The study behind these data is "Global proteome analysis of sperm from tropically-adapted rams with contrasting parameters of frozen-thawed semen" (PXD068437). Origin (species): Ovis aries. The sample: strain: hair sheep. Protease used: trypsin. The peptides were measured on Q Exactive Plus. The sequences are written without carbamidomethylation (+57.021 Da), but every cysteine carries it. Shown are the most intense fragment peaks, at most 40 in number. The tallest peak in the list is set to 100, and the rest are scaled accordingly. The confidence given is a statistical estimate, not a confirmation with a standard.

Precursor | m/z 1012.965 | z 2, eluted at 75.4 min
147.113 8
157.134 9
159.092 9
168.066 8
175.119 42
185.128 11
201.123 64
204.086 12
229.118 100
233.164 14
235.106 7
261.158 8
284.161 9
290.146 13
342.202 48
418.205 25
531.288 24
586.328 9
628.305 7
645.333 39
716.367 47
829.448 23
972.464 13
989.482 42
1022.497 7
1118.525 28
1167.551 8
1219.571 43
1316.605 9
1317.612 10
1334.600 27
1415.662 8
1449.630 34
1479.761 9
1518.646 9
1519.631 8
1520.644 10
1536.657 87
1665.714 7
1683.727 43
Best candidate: DLLFSDDTECLANLQDR
P(correct): 0.99
Chemical formula: C84H133N23O33S
Precursor neutral mass: 2023.915 Da
Order not fixed by the main ion series: D1-L2
What each peak is: 175.12 y1 +R, 290.15 y2 +D, 418.21 y3 +Q, 531.29 y4 +L, 645.33 y5 +N, 716.37 y6 +A, 829.45 y7 +L, 989.48 y8 +C, 1118.53 y9 +E, 1219.57 y10 +T, 1334.60 y11 +D, 1449.63 y12 +D, 1536.66 y13 +S, 1683.73 y14 +F, 229.12 b2 +DL, 342.20 b3 +L, 628.31 y5-NH3, 972.46 y8-NH3, 1518.65 y13-H2O, 1519.63 y13-NH3, 1665.71 y14-H2O, 201.12 a2, 157.13 LA-CO internal, 185.13 LA internal, 233.16 LF-CO internal, 235.11 FS internal, 261.16 LF internal, 1520.64 y13-NH3 M+1